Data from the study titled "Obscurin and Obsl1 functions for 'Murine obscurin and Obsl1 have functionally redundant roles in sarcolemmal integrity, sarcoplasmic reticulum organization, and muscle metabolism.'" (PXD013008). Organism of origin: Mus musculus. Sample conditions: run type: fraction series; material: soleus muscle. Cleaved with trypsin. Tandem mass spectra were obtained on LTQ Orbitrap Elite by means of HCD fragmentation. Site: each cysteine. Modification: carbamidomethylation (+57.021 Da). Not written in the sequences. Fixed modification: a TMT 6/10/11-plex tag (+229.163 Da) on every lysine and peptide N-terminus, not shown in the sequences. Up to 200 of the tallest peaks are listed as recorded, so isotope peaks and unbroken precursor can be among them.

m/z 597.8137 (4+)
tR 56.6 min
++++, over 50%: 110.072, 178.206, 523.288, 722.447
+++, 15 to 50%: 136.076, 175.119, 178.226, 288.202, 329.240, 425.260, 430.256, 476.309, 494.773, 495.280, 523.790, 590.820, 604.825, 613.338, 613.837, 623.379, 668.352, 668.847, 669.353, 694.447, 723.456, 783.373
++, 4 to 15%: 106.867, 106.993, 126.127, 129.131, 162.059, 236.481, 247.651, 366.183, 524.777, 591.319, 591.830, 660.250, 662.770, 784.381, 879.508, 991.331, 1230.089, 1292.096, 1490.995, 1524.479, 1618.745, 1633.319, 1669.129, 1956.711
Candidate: VFFVHEGYQGLVDGGEHIR
Reliability: 0.99
Lower-ranked matches: none
Chemical formula: C107[13C]4H163N28[15N]O30 | Explained intensity: 58% | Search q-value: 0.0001 | From protein: ATP-dependent 6-phosphofructokinase, muscle type (Pfkm, P47857) | Position in protein: 48-66 | Residues the ladder does not order: Q9-V12, G14-E16
Assigned peaks:
ion	m/z
Imm-H	110.072
reporter ion	126.127
reporter ion	129.131
Imm-Y	136.076
y1	175.119
y2	288.202
b1	329.240
y3	425.260
b5^2	430.256
b2	476.309
b6^2	494.773
b7^2	523.288
b7^2 M+1	523.790
b8^2	604.825
b3	623.379
y6	668.352
y6 M+1	669.353
a4	694.447
b4	722.447
b4 M+1	723.456
y7	783.373
y7 M+1	784.381